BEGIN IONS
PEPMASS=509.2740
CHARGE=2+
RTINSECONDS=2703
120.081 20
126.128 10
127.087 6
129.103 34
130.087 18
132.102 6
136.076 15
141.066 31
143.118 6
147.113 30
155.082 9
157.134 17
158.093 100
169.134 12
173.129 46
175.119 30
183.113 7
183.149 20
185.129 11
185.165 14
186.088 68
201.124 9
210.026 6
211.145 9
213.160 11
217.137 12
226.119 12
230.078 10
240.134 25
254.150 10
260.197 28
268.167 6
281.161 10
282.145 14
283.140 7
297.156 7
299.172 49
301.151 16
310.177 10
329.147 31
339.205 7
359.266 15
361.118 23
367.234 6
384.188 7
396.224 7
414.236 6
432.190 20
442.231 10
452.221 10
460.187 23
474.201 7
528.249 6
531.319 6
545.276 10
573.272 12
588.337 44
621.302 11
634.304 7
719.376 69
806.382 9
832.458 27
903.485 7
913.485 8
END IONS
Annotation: 129.103 = y1-H2O+ | 130.087 = y1-NH3+ | 147.113 = y1+ | 157.134 = int AI-CO | 158.093 = a2+ | 185.129 = int AI | 185.165 = int VI-CO | 186.088 = b2+ | 213.160 = int VI | 230.078 = int GGD | 260.197 = y2+ | 281.161 = b3-H2O+ | 282.145 = b3-NH3+ | 299.172 = b3+ | 329.147 = int GGDV | 359.266 = y3+ | 361.118 = int MGGD | 531.319 = y5+ | 588.337 = y6+ | 719.376 = y7+ | 832.458 = y8+
Candidates: {"NAIMGGDVIK": "near certain"}
Modified residues: none | Elemental formula: C43H76N12O14S | Theoretical neutral mass: 1016.5325 Da | Intensity explained: 55% | Backbone bonds with an ion: 7 of 9 | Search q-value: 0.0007 | Measured neutral mass: 1016.533 Da | Order not fixed by the main ion series: N1-A2, G6-D7

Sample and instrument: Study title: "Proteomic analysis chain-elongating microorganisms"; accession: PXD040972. Digestion was done with trypsin. The instrument was Q Exactive, and the fragmentation method was HCD.